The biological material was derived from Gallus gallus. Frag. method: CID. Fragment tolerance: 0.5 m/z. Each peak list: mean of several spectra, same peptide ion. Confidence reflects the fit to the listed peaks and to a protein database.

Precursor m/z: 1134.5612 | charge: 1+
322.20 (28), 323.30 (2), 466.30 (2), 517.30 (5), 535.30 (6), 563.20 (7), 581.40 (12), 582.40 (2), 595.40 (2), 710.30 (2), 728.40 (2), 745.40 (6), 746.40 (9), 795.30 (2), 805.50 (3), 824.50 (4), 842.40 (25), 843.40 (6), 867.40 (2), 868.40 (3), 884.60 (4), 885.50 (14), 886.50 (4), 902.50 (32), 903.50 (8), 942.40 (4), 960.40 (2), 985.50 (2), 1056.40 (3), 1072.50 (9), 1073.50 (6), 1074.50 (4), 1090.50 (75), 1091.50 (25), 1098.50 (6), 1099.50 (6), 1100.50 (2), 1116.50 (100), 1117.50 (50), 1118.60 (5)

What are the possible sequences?
MTPPLTGDFR
Confidence: confident

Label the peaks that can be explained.
- 322.20: y2
- 902.50: y8
- 885.50: y8-NH3
- 942.40: b9-H2O
- 1116.50: precursor-H2O
- 886.50: y8-NH3 isotope
- 903.50: y8 isotope